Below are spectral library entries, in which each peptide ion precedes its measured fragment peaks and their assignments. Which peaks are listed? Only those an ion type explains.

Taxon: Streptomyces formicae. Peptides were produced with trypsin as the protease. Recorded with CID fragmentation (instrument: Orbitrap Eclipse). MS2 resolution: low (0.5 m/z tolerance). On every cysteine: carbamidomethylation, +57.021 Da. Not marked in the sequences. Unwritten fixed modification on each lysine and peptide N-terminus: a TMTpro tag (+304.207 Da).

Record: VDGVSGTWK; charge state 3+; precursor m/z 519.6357
920.50 : 79 b7
902.46 : 41 b7-H2O
762.40 : 73 b5
676.34 : 31 b4 M+1
675.37 : 99 b4
638.30 : 29 y2 M+1
637.39 : 161 y2
553.71 : 97 b8(2+)
544.74 : 382 b8-H2O(2+)
513.69 : 1000 prec-H2O(3+)
460.71 : 249 b7(2+)
452.25 : 69 y1 M+1
451.32 : 482 y1
441.74 : 30 y5(2+)
432.75 : 120 y5-H2O(2+)
398.26 : 41 y4(2+)
389.25 : 130 y4-H2O(2+)
369.71 : 38 y3(2+)
319.16 : 106 y2(2+)
Estimated probability: 99%

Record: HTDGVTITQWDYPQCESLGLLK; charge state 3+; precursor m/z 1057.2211
1722.79 : 643 b12 M+1
1721.81 : 631 b12
1559.72 : 271 b11 M+1
1558.70 : 224 b11
1449.80 : 854 y10 M+1
1448.79 : 1000 y10
1360.64 : 969 b21(2+)
1303.60 : 390 b20(2+)
1257.57 : 233 b9
1247.48 : 351 b19(2+)
1219.55 : 293 y18-NH3(2+) or y18-H2O(2+)
1219.00 : 472 b18(2+)
1209.50 : 228 b18-H2O(2+)
1118.96 : 300 b16(2+)
1028.51 : 260 b7
934.61 : 356 y6
861.88 : 465 b12(2+)
847.63 : 509 y5
806.39 : 222 y11(2+)
779.97 : 571 b11(2+)
735.52 : 306 y4 M+1
734.52 : 939 y4
724.87 : 395 y10(2+)
564.39 : 634 y2
451.31 : 460 y1
Estimated probability: 99%

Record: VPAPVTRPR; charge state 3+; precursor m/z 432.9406
893.60 : 224 y8
725.44 : 155 y6
572.36 : 1000 b3
562.02 : 160 b8(2+)
529.39 : 197 y4
447.25 : 520 y8(2+)
427.00 : 318 prec-H2O(3+)
404.25 : 710 b1
363.23 : 756 y6(2+)
272.22 : 230 y2
Estimated probability: 99%

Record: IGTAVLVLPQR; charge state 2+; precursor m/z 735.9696
1071.64 : 363 b8
1054.61 : 189 y10 M+1
1053.67 : 1000 y10
996.67 : 149 y9
958.57 : 366 b7
895.67 : 128 y8
859.52 : 174 b6
746.47 : 160 b5
726.92 : 491 prec-H2O(2+)
718.49 : 220 a5
647.38 : 162 b4
612.48 : 134 y5
576.46 : 107 b3
513.29 : 196 y4
418.29 : 370 b1
400.20 : 154 y3
390.22 : 159 a1
383.18 : 131 y3-NH3
Estimated probability: 99%